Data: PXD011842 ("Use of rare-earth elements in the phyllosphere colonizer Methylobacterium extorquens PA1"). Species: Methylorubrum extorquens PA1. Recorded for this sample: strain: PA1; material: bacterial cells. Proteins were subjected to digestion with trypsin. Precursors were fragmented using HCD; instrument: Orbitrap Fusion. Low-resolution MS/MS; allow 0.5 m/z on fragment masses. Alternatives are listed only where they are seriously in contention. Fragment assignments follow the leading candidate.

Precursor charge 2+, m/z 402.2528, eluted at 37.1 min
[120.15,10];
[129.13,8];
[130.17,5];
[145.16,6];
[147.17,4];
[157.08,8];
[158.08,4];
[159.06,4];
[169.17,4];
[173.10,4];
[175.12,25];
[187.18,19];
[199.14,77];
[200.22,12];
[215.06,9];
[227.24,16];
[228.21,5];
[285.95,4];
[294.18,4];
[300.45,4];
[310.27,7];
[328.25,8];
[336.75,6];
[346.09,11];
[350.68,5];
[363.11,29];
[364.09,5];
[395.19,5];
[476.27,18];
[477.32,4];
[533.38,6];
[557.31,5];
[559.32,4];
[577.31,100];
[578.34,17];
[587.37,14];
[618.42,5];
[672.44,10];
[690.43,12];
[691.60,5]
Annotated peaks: 577.31 (y5), 199.14 (a2), 363.11 (y3), 175.12 (y1), 476.27 (y4), 578.34 (y5 iso1), 227.24 (b2), 690.43 (y6), 346.09 (y3-NH3 or y6++), 672.44 (y6-H2O), 157.08 (y1-H2O), 328.25 (b3), 310.27 (b3-H2O), 691.60 (y6 iso1), 364.09 (y3 iso1), 477.32 (y4 iso1), 559.32 (y5-H2O)
Assignment: LLTISTR, high
PTMs: none | Theoretical neutral mass: 802.4913 Da | Share of listed intensity explained: 70% | Bond coverage: 5 of 6